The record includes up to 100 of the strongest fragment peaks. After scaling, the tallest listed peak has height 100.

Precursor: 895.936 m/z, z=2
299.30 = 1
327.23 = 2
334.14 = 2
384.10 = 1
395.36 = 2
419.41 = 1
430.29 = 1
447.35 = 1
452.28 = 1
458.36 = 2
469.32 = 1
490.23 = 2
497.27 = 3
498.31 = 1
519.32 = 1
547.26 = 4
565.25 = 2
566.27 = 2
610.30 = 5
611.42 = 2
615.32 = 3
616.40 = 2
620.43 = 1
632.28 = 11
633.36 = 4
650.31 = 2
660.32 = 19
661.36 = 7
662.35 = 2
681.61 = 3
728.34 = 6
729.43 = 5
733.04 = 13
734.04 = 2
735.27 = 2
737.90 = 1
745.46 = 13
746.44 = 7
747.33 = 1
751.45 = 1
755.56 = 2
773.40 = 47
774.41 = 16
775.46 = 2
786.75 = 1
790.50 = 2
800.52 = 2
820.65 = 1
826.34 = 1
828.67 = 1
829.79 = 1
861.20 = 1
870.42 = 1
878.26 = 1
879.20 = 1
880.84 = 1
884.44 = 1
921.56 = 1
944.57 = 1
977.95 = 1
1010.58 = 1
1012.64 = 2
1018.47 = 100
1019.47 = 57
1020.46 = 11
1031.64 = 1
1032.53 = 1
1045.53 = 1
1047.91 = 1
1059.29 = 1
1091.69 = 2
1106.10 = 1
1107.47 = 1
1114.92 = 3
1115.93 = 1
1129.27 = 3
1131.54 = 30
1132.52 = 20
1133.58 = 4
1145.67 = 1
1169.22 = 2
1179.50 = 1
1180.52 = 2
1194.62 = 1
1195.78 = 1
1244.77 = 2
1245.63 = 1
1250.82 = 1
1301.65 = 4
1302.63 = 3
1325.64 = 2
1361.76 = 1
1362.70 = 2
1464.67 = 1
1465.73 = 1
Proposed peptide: YYYGIIPWDSESGLK (prob. 0.99)
Modified residues: none; Calculated mass: 1789.8563 Da; Intensity explained: 69%; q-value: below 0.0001; Taxon: Magallana gigas; Measured neutral mass: 1789.857 Da; Order taken from the database: P7-K15
Annotation: 547.26 -> b4 | 632.28 -> a5 | 660.32 -> b5 | 661.36 -> b5 M+1 | 733.04 -> y13^2 | 745.46 -> a6 | 773.40 -> b6 | 774.41 -> b6 M+1 | 1018.47 -> y9 | 1019.47 -> y9 M+1 | 1131.54 -> y10 | 1132.52 -> y10 M+1 | 1244.77 -> y11 | 1245.63 -> y11 M+1 | 1301.65 -> y12 | 1302.63 -> y12 M+1

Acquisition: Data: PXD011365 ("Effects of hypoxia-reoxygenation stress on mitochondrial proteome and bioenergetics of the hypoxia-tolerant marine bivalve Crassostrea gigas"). Source organism: Magallana gigas. The sample: material: gill mitochondria; extract: phosphoprotein-enriched mitochondrial proteins. Digestion was done with trypsin. Fragment masses are of low resolution, good to about 0.5 m/z.